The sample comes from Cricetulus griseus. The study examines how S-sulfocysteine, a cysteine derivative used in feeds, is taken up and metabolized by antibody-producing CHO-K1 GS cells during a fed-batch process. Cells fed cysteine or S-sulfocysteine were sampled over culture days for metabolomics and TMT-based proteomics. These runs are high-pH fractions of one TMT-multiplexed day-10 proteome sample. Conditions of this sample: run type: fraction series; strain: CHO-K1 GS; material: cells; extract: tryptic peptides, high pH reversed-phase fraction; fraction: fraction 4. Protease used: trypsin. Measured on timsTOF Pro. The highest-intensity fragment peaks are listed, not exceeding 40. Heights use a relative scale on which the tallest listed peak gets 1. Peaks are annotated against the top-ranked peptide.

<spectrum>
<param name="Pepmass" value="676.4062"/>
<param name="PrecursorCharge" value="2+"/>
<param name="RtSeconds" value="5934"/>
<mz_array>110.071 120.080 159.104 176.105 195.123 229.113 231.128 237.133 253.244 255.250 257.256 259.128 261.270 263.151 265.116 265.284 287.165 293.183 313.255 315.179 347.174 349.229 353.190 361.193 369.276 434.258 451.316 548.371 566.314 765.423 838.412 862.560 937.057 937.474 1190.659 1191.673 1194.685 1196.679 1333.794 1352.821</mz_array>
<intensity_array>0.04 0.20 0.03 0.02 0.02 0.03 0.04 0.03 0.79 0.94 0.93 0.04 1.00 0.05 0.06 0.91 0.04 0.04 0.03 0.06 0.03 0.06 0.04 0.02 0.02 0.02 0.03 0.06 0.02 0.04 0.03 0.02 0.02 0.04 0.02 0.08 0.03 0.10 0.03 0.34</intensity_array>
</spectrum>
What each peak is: {"120.08": "imm. F", "765.42": "b4"}
Possible sequences: {"[TMTpro]-FNQAILVSR": "possible"}